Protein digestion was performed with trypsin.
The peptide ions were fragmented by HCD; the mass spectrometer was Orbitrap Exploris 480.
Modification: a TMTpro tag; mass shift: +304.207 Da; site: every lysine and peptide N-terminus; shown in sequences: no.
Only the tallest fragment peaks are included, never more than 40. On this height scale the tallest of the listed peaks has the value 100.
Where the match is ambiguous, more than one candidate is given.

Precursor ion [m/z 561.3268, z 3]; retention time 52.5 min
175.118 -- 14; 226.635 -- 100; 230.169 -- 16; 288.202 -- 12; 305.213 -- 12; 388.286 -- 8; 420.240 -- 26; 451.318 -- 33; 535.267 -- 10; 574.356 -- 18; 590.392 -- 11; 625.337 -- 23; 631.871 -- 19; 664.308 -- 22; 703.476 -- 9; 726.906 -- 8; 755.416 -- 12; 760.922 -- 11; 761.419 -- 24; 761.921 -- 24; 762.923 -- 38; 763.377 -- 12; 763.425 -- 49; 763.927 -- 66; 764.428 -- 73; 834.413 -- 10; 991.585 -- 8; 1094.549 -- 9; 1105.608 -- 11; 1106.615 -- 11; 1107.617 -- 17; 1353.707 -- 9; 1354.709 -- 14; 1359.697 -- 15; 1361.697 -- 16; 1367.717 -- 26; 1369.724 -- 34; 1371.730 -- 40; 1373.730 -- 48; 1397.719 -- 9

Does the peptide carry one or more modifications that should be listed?
No, none.

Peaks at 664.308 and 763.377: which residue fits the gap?
Difference 99.069, in line with valine (V) (residue mass 99.068).

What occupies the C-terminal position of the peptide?
Lysine (K)

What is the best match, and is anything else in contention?
DDEVAQLRK
Posterior probability: 99%

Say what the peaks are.
y1 (451.318); y7(2+) (574.356); y8(2+) (631.871); b1 (420.240); b2 (535.267); b3 (664.308); b4 (763.377); b5 (834.413); y2-NH3 (590.392); y3-NH3 (703.476); tag ion (305.213)

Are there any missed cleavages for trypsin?
1 (after R8).

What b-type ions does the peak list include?
b1, b2, b3, b4 and b5.

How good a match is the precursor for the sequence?
The calculated m/z comes out at 561.3291, for an error of -4.2 ppm.